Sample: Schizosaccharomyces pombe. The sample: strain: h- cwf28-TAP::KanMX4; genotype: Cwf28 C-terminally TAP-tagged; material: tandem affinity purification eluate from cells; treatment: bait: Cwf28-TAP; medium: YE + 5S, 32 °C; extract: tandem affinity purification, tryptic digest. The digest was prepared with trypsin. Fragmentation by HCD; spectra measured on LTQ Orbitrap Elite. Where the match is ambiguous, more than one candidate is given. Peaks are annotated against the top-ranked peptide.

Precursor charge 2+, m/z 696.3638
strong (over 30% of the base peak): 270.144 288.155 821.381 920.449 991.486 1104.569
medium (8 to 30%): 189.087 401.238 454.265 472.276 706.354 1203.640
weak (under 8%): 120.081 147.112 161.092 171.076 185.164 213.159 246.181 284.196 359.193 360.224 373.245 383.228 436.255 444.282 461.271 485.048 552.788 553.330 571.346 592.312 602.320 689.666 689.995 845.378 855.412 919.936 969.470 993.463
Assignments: 147.11 [y1]; 161.09 [a2]; 171.08 [b2-H2O]; 185.16 [internal VL-CO]; 189.09 [b2]; 213.16 [internal VL]; 246.18 [y2]; 270.14 [b3-H2O]; 284.20 [internal VLA]; 288.16 [b3]; 360.22 [y3]; 373.25 [a4]; 383.23 [b4-H2O]; 401.24 [b4]; 444.28 [a5]; 454.27 [b5-H2O]; 461.27 [y4]; 472.28 [b5]; 552.79 [y10^2+]; 553.33 [b6-H2O]; 571.35 [b6]; 592.31 [y5]; 602.32 [y11^2+]; 706.35 [y6]; 821.38 [y7]; 920.45 [y8]; 991.49 [y9]; 1104.57 [y10]; 1203.64 [y11]
Candidate peptides:
1. STVLAVDNMTNVK [0.99]
PTMs: none | Calculated mass: 1390.7126 Da | Precursor mass error: +0.3 ppm | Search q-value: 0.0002